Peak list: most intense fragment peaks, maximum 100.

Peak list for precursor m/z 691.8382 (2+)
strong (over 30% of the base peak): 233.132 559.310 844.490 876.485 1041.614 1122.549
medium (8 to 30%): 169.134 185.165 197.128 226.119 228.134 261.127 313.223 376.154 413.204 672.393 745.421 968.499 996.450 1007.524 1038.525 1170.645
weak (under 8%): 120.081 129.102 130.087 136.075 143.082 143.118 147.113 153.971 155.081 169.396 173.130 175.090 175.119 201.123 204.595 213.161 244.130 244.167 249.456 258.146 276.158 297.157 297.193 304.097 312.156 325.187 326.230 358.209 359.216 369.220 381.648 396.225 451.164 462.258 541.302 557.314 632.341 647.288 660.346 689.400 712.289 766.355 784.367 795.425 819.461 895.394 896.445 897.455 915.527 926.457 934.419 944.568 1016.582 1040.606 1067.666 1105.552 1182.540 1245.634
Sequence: M[+15.9949]LDMGFIPSVEK
Est. probability: 0.99
Theoretical neutral mass: 1381.6622 Da
Precursor mass error: -0.2 ppm
Explained intensity: 48%
Backbone bonds with an ion: 9 of 11
Neutral mass: 1381.662 Da
Assignments: 147.113 (y1 +K); 276.158 (y2 +E); 462.258 (y4 +SV); 559.310 (y5 +P); 672.393 (y6 +I); 819.461 (y7 +F); 876.485 (y8 +G); 1007.524 (y9 +M); 1122.549 (y10 +D); 261.127 (b2 +M[+15.9949]L); 376.154 (b3 +D); 129.102 (y1-H2O); 130.087 (y1-NH3); 258.146 (y2-H2O); 541.302 (y5-H2O); 197.128 (b2-CH4SO); 312.156 (b3-CH4SO); 647.288 (b6-CH4SO); 233.132 (a2); 304.097 (internal DMG); 413.204 (internal PSVE); 451.164 (internal DMGF); 120.081 (imm(F))

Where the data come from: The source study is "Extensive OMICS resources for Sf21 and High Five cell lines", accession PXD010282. Organisms in this study: Spodoptera frugiperda and Trichoplusia ni. Cleavage enzyme: trypsin. The software merged each recognised isotope cluster into one peak at charge 1.